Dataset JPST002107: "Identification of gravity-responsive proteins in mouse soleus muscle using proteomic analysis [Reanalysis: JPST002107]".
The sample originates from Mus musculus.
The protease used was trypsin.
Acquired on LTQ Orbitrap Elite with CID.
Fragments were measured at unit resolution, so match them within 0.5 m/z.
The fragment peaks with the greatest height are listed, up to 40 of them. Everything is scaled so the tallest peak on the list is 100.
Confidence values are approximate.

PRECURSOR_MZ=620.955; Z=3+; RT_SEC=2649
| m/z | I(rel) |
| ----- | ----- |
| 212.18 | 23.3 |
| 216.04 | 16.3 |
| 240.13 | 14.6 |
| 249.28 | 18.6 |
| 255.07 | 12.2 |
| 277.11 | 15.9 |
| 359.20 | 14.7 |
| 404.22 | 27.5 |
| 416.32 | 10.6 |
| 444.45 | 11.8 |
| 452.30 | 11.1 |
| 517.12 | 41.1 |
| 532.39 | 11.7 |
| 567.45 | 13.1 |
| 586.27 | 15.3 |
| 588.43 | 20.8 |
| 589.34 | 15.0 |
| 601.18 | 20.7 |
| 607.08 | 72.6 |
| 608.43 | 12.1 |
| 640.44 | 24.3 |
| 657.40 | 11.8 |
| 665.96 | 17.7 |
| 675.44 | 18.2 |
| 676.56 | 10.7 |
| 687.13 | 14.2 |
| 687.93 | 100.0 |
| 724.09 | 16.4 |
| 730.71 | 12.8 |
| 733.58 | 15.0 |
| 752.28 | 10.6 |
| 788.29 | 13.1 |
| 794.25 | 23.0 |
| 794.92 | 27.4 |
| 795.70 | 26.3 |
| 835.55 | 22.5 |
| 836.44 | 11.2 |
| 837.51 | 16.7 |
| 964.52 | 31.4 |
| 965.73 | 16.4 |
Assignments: 255.07 [b2-H2O] | 359.20 [y5^2] | 452.30 [y7^2] | 517.12 [y8^2] | 588.43 [y4] | 730.71 [b12^2] | 794.92 [y13^2]
Putative peptide: (carb)-TQSKPEDEADEWARR
How sure: fairly confident, 90%
Intensity explained: 17%; Source protein: LIM domain-binding protein 3 (Ldb3, Q9JKS4); Residues: 249-263; Protein's organism: Mus musculus